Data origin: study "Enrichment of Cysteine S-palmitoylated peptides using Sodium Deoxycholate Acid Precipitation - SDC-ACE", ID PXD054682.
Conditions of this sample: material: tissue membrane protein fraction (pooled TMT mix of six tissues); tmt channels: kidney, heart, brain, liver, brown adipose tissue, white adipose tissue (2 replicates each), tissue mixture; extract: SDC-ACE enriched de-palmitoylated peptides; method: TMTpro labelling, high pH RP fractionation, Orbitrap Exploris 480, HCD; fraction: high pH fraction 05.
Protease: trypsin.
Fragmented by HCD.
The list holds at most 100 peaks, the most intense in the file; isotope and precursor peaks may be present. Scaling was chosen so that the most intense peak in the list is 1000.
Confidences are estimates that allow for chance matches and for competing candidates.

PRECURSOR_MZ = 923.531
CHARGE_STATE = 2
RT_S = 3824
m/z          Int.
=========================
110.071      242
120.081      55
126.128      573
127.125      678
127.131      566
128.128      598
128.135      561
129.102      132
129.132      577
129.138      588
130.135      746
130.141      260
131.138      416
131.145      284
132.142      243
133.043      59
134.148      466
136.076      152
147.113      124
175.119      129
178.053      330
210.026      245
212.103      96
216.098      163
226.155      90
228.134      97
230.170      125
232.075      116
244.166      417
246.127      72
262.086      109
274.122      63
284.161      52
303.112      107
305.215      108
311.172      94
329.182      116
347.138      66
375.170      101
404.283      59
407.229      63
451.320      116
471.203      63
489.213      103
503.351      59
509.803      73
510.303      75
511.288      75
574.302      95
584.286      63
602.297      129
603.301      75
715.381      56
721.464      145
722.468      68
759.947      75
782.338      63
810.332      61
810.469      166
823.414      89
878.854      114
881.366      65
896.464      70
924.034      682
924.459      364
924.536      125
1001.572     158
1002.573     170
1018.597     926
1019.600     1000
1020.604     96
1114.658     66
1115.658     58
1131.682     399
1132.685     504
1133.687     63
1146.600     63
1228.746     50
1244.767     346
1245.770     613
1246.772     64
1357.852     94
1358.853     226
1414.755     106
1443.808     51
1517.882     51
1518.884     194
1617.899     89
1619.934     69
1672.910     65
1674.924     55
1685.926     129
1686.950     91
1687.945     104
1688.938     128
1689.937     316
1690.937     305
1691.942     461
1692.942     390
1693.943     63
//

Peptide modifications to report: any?
Yes: carbamidomethylation on C5 and a TMTpro tag on K14.

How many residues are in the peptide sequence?
Its length is 14 residues.

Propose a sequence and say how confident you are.
1. AGVTC[+57.0215]IILPAENRK[+304.2071], very strong, 99%

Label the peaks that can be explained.
126.128 is reporter, 127.125 is reporter, 127.131 is reporter, 128.128 is reporter, 128.135 is reporter, 129.132 is reporter, 129.138 is reporter, 130.135 is reporter, 130.141 is reporter, 131.138 is reporter, 131.145 is reporter, 132.142 is reporter, 133.043 is imm. C(cam), 134.148 is reporter, 228.134 is b3, 305.215 is cleaved tag, 311.172 is b4-H2O, 329.182 is b4, 375.170 is TC[+57.0215]I internal, 451.320 is y1, 471.203 is b5-H2O, 489.213 is b5, 574.302 is a6, 584.286 is b6-H2O, 602.297 is b6, 603.301 is b6 iso1, 715.381 is b7, 721.464 is y3, 722.468 is y3 iso1, 1001.572 is y6-NH3, 1002.573 is y6-NH3 iso1, 1018.597 is y6, 1019.600 is y6 iso1, 1020.604 is y6 iso2, 1114.658 is y7-NH3, 1115.658 is y7-NH3 iso1, 1131.682 is y7, 1132.685 is y7 iso1, 1133.687 is y7 iso2, 1244.767 is y8, 1357.852 is y9, 1517.882 is y10

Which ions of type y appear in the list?
y1, y3, y6, y7, y8, y9 and y10.

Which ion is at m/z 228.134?
The ion at m/z 228.134 is b3, corresponding to the first 3 residues (AGV), charge 1+.

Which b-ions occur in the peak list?
b3, b4, b5, b6 and b7.